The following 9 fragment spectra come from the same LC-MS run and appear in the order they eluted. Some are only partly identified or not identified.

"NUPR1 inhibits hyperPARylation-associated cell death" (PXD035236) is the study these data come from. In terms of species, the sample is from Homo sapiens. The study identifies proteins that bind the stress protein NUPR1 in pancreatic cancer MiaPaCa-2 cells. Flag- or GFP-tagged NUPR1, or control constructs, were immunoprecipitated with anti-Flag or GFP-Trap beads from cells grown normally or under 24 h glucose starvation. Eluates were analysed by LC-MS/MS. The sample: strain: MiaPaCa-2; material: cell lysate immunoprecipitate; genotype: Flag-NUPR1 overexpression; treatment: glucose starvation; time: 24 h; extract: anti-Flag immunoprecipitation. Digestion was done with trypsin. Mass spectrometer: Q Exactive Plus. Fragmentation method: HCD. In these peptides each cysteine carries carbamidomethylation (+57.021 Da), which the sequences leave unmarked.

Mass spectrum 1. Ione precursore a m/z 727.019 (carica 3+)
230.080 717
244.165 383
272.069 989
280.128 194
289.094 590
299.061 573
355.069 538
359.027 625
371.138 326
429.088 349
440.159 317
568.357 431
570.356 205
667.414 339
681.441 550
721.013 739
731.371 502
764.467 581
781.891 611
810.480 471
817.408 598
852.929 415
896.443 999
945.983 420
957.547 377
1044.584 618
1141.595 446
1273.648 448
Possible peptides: {"QCVSAATSTNDSFEIRPAPK": "firm, 99%"}
Formula: C91H147N27O33S
Intensity explained: 69%
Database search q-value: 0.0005
From protein: Taperin (TPRN, Q4KMQ1)
Taxon: Homo sapiens
Marked peaks:
896.443	y17++
272.069	b2-NH3
721.013	precursor-H2O+++
1044.584	y9
781.891	y14++
817.408	y15++
289.094	b2
681.441	y6
731.371	y13++
810.480	y7
1273.648	y11
1141.595	y10-H2O
568.357	y5
945.983	y18++
852.929	y16++
244.165	y2
957.547	y8
371.138	b3-NH3

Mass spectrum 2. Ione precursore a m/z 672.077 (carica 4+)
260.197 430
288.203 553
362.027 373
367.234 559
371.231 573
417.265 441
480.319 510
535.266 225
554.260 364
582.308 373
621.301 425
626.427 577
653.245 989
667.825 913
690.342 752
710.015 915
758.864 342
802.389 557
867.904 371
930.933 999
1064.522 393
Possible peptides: {"KWENPGLGAESHTDSLRN[Deamidated]SSTEIR": "fair, 80%"}
Marked peaks:
930.933	y17++
710.015	y20+++
667.825	precursor-NH3++++
690.342	y12++
802.389	y14++
288.203	y2
1064.522	y20++
582.308	y10++
758.864	y13++
535.266	y14+++

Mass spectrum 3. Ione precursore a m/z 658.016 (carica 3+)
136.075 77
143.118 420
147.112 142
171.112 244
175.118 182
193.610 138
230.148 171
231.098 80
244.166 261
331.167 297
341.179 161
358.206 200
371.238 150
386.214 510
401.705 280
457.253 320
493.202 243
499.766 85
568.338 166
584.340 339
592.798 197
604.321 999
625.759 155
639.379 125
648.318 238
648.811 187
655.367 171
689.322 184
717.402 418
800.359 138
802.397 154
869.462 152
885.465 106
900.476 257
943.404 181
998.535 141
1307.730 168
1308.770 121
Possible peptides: {"VAPEEHPTLLTEAP[Oxidation]LNPK": "speculative, 15%", "VAPEEHP[Oxidation]TLLTEAPLNPK": "speculative, 10%"}
Too few site-determining ions to place the modification firmly.
Marked peaks for the first candidate:
143.118	a2
584.340	y5
244.166	y2
171.112	b2
493.202	internal-PEEH
358.206	y3
655.367	y6
341.179	y3-NH3
147.112	y1
998.535	y9
885.465	y8

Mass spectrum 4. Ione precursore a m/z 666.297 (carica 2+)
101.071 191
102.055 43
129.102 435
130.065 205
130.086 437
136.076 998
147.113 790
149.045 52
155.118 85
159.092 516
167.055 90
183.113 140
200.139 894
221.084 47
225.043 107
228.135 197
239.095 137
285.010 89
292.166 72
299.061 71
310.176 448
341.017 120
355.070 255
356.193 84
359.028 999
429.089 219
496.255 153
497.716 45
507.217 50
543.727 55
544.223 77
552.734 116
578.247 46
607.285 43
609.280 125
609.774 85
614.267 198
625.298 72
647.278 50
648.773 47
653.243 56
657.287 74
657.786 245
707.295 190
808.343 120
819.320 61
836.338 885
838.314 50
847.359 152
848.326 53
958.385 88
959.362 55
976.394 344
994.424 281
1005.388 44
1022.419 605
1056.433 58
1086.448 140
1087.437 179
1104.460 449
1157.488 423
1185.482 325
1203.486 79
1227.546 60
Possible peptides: {"NLQEAEEWYK with a sodium ion in place of a proton (+21.982 Da) (unlocalised)": "good, 90%"}
Marked peaks:
136.076	imm Y
200.139	a2
836.338	b7
147.113	y1
1022.419	b8
159.092	imm W
1104.460	y8
310.176	y2
130.086	y1-NH3
129.102	y1-H2O
1157.488	a9
976.394	y7
1185.482	b9
994.424	a8
657.786	precursor-NH3++
228.135	b2
101.071	imm Q
707.295	b6
1087.437	y8-NH3
496.255	y3
847.359	y6
1086.448	y8-H2O
609.280	y9++
808.343	a7
552.734	y8++
958.385	y7-H2O
356.193	b3
544.223	y8-NH3++
657.287	precursor-H2O++
625.298	y4
292.166	y2-H2O
819.320	b7-NH3
543.727	y8-H2O++
1005.388	b8-NH3
102.055	imm E
607.285	y4-H2O

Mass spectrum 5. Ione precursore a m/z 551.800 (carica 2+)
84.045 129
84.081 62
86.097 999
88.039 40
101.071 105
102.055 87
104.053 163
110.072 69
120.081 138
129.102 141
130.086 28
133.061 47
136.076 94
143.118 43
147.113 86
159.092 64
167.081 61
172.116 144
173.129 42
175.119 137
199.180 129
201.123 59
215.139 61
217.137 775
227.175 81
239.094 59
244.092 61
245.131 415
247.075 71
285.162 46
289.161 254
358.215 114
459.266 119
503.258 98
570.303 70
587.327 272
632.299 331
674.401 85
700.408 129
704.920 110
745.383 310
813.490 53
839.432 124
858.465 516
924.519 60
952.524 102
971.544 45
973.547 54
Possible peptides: {"MILLEVN[Deamidated]NR": "good, 90%", "MILLEVNN[Deamidated]R": "speculative, 5%"}
Too few site-determining ions to place the modification firmly.
Formula: C47H83N13O15S
Intensity explained: 63%
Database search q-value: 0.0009
From protein: Actin-related protein 2/3 complex subunit 2 (ARPC2, O15144)
Taxon: Homo sapiens
Marked peaks for the first candidate:
86.097	imm L/I
217.137	a2
858.465	y7
245.131	b2
632.299	y5
745.383	y6
289.161	y2
104.053	imm M
175.119	y1
199.180	internal-IL-CO
84.045	imm E-H2O
358.215	b3
503.258	y4
102.055	imm E
227.175	internal-IL
971.544	y8

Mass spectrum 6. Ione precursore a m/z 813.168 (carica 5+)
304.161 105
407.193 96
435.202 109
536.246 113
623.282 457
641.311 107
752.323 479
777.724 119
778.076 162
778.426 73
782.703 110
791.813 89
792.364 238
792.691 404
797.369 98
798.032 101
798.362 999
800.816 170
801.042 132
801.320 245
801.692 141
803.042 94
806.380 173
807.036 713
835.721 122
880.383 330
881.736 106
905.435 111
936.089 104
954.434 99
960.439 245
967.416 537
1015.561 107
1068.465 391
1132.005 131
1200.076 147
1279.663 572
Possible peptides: {"YTAAPHPLLSLDPHFSHDGTSSGDSSSGGLTSQESTMER at M+2": "good, 90%"}
Formula: C170H259N49O65S
Intensity explained: 42%
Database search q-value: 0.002
From protein: Signal-induced proliferation-associated 1-like protein 3 (SIPA1L3, O60292)
Taxon: Homo sapiens
Marked peaks:
1279.663	b12
967.416	y8
752.323	y6
623.282	y5
1068.465	y9
880.383	y7
960.439	b29+++
536.246	y4
435.202	y3
641.311	b6
304.161	y2
407.193	b4

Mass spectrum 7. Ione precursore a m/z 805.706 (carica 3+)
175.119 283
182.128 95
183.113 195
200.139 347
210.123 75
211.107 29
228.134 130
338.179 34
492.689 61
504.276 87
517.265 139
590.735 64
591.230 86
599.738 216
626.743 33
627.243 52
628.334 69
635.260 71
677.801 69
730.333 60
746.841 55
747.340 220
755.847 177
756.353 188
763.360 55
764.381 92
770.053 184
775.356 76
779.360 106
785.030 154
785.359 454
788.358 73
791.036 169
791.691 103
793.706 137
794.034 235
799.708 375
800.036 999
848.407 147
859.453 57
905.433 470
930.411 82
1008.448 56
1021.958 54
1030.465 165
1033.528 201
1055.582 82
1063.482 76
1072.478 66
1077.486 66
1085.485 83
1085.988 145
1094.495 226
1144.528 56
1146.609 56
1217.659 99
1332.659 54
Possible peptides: {"QVQSLTCEVDALKGTNESLER plus a calcium ion in place of two protons (+37.947 Da), site not determined": "good, 90%"}
From protein: Vimentin (VIM, P08670)
Taxon: Homo sapiens
Marked peaks:
800.036	precursor-NH3+++
905.433	y8
799.708	precursor-H2O+++
200.139	a2
175.119	y1
1094.495	y19++
747.340	b13-NH3++
1033.528	y9
756.353	b13++ M+1
755.847	b13++
1030.465	y18++
848.407	y7
1085.988	y19-NH3++
517.265	y9++
228.134	b2
1217.659	y11
504.276	y4
1085.485	y19-H2O++
930.411	y16++
775.356	b14-H2O++
210.123	b2-H2O
730.333	y6-NH3
1146.609	y10
746.841	b13-H2O++
1021.958	y18-NH3++
1332.659	y12
338.179	b3-H2O
211.107	b2-NH3

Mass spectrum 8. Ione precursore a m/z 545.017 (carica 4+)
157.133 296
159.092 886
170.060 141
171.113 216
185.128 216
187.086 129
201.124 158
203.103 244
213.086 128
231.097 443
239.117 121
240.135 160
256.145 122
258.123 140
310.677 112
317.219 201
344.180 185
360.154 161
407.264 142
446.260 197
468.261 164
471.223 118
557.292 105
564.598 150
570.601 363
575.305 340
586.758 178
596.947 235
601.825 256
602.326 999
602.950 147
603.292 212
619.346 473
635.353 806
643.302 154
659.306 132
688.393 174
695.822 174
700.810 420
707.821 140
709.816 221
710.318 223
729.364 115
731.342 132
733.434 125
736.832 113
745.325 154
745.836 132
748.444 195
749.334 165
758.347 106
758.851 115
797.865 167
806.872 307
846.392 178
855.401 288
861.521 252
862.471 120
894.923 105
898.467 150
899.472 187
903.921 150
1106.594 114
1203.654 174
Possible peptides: no confident match

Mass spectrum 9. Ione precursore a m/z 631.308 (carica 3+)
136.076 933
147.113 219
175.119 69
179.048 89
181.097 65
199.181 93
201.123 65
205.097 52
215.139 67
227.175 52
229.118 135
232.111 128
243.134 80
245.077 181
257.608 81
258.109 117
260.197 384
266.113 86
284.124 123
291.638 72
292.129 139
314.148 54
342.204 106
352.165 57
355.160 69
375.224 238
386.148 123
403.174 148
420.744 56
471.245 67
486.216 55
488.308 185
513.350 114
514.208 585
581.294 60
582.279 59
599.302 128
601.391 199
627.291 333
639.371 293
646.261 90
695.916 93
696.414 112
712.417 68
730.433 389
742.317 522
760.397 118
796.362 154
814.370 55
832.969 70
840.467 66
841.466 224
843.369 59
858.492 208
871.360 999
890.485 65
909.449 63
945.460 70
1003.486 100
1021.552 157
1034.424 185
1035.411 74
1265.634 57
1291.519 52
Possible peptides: no confident match